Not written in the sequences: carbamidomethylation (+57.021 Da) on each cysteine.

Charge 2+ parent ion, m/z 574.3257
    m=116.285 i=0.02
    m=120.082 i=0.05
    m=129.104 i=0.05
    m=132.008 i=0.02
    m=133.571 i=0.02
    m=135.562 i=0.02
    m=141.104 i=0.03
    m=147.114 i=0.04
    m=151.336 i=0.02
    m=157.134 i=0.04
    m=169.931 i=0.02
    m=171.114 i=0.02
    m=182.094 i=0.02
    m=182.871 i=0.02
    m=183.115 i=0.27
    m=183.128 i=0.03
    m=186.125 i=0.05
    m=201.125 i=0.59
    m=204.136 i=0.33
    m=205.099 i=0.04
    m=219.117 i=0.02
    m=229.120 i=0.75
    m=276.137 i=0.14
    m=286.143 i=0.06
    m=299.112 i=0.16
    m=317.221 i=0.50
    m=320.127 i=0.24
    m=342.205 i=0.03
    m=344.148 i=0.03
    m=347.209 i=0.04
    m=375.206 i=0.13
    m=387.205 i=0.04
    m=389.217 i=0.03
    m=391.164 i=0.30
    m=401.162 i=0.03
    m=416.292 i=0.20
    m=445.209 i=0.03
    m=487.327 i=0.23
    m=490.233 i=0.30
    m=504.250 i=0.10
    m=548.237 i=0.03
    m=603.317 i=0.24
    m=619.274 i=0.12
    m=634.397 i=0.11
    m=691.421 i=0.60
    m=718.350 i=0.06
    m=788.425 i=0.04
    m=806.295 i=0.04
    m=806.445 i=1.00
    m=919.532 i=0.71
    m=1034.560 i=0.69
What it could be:
1. IDIDGFAVLGK	99%
Modified residues: none
Theoretical neutral mass: 1146.6285 Da
Precursor mass error: +7.3 ppm
Share of listed intensity explained: 79%
Protein match: Collagen alpha-1(IX) chain (COL9A1, P20849)
Species: Homo sapiens
Observed mass: 1146.637 Da
Order not fixed by the main ion series: none
Peak identities:
- 806.445: y8
- 229.120: b2
- 919.532: y9
- 1034.560: y10
- 691.421: y7
- 201.125: a2
- 317.221: y3
- 204.136: y2
- 391.164: DGFA internal
- 320.127: DGF internal
- 487.327: y5
- 416.292: y4
- 276.137: GFA internal
- 375.206: GFAV internal
- 634.397: y6
- 286.143: IDG internal
- 129.104: y1-H2O
- 186.125: y2-H2O
- 120.082: immonium F
- 147.114: y1
- 205.099: GF internal
- 342.205: b3
- 344.148: DID internal
- 171.114: AV internal

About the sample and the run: Source organism: Homo sapiens. For these spectra the fragmentation method was HCD.